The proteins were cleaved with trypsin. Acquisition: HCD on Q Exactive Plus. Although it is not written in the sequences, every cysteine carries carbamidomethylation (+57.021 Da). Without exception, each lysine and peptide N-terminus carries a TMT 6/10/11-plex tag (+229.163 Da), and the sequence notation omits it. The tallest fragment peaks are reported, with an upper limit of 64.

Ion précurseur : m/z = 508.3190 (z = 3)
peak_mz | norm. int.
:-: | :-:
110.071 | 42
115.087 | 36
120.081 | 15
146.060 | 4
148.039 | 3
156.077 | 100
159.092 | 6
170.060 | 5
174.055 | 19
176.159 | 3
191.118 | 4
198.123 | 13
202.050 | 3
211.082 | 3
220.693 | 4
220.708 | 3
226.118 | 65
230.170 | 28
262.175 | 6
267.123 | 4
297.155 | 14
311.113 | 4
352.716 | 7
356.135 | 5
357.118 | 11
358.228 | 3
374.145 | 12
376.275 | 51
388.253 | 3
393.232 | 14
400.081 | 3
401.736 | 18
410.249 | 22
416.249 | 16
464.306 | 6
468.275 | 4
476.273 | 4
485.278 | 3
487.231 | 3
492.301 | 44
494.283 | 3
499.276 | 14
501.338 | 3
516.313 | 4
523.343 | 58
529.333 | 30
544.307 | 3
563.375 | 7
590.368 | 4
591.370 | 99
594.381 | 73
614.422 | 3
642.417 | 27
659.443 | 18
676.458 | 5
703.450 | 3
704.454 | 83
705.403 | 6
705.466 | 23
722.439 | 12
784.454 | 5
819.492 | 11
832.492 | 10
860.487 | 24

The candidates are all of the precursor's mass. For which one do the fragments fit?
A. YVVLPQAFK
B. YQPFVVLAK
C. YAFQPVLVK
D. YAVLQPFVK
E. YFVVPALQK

A fits best. Per candidate, the matched b and y ions number 11 for A, 2 for B, 2 for C, 2 for D and 2 for E.

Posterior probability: 0.99
Fragment annotation: 591.370 is b3, 704.454 is b4, 594.381 is y3, 226.118 is internal-PQ, 523.343 is y2, 376.275 is y1, 492.301 is b2, 230.170 is intact tag, 410.249 is y5(2+), 401.736 is y5-NH3(2+), 120.081 is Imm-F, 297.155 is internal-PQA, 393.232 is b1, 198.123 is internal-PQ-CO, 722.439 is y4, 819.492 is y5, 563.375 is a3, 464.306 is a2, 262.175 is y2(2+), 676.458 is a4